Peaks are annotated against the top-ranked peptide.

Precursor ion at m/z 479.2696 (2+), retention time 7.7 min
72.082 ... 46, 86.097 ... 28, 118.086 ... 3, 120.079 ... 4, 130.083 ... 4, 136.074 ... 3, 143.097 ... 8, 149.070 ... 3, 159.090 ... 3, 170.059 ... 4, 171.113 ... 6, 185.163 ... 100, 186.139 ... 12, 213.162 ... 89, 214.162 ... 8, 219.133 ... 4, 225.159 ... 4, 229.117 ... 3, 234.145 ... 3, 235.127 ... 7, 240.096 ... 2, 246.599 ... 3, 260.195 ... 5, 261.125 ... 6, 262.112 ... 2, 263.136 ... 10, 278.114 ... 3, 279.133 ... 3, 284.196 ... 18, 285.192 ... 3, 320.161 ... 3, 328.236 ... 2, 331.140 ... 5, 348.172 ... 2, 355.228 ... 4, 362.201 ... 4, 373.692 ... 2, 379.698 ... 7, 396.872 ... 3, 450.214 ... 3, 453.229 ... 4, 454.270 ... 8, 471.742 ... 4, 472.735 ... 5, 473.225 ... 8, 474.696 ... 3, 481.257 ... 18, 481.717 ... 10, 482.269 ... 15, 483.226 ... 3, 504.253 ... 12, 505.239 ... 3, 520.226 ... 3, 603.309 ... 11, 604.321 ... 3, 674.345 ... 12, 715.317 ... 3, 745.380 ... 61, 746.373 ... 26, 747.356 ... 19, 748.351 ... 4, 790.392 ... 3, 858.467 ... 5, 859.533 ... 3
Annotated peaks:
603.309  y6
674.345  y7
745.380  y8
858.467  y9
213.162  b2
284.196  b3
355.228  b4
185.163  a2
171.113  int AV
72.082  imm V
86.097  imm L/I
Suggested sequence: VLAAVNAGDK, probability 90%
Modifications: none
Precursor error: -4.6 ppm
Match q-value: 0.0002
From protein: Small ribosomal subunit protein bS20 (rpsT, G4SWL7)
Protein's organism: Methylotuvimicrobium alcaliphilum
Neutral mass: 956.525 Da

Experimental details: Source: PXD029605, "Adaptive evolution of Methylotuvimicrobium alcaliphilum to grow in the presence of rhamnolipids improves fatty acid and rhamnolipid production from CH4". The sample was sourced from Methylotuvimicrobium alcaliphilum 20Z. Sample conditions: material: cells; medium: Pi medium with methane. Peptides were produced with trypsin as the protease. The instrument was 6550 iFunnel Q-TOF LC/MS.